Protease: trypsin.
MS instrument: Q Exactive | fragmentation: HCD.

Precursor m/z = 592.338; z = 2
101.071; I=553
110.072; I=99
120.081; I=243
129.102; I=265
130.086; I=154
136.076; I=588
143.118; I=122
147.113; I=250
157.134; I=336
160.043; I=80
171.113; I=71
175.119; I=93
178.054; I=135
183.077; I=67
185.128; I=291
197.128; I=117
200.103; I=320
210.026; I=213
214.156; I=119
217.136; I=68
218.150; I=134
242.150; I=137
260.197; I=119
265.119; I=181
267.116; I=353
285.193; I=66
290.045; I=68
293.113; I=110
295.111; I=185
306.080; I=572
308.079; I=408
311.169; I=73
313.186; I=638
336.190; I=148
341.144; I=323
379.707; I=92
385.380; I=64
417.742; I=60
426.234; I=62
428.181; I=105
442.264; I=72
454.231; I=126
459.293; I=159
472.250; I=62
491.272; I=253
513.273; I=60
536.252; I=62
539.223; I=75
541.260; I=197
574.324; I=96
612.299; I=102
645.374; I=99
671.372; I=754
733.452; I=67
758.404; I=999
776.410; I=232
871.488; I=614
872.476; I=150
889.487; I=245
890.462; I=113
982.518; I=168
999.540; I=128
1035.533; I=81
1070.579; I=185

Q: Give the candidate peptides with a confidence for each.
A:
* IAQLSPDQIAK (confidence 99%)

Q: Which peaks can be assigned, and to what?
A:
147.113 y_1 +K
218.150 y_2 +A
459.293 y_4 +QI
574.324 y_5 +D
671.372 y_6 +P
336.190 y_6^2+
758.404 y_7 +S
379.707 y_7^2+
871.488 y_8 +L
999.540 y_9 +Q
1070.579 y_10 +A
185.128 b_2 +IA
313.186 b_3 +Q
129.102 y_1-H2O
130.086 y_1-NH3
442.264 y_4-NH3
982.518 y_9-NH3
491.272 y_9-H2O^2+
157.134 a_2
285.193 a_3
200.103 int(AQ)
214.156 int(QL-CO)
242.150 int(QL)
341.144 int(PDQ)
426.234 int(QLSP)
428.181 int(SPDQ)
454.231 int(PDQI)
101.071 imm(Q)

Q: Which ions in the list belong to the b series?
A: b2 and b3.

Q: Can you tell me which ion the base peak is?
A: m/z 758.404 is y_7: the last 7 residues (SPDQIAK), charge 1+.

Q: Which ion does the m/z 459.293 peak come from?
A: The ion y_4 accounts for m/z 459.293: the last 4 residues (QIAK), charge 1+.